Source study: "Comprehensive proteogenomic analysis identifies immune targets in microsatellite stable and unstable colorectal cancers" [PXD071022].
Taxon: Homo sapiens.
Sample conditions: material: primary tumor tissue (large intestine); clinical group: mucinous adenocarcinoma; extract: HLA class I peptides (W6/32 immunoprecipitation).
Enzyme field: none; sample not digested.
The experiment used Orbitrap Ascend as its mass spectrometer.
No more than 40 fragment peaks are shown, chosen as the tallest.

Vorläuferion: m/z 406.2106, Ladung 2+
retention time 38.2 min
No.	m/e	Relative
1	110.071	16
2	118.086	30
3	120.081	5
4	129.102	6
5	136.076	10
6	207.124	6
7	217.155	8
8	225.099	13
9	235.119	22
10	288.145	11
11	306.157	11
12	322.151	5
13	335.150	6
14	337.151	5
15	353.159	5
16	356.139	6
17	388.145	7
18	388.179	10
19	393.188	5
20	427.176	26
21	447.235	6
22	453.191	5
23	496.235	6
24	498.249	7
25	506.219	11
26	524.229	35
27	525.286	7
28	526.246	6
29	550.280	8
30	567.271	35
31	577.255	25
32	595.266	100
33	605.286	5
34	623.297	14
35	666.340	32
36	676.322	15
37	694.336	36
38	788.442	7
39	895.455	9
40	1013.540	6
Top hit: APHSMAVV (0.99)
Elemental formula: C35H58N10O10S
Mass error: +1.0 ppm
Backbone bonds with an ion: 5 of 7
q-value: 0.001
Organism: Homo sapiens
Residues the ladder does not order: A1-H3
Assigned peaks: 118.086 is y1, 217.155 is y2, 306.157 is b3, 393.188 is b4, 524.229 is b5, 595.266 is b6, 694.336 is b7, 288.145 is b3-H2O, 506.219 is b5-H2O, 577.255 is b6-H2O, 676.322 is b7-H2O, 496.235 is a5, 567.271 is a6, 666.340 is a7, 207.124 is PH-CO internal, 225.099 is HS internal, 235.119 is PH internal, 322.151 is PHS internal, 356.139 is HSM internal, 427.176 is HSMA internal, 453.191 is PHSM internal, 623.297 is PHSMAV internal, 110.071 is imm. H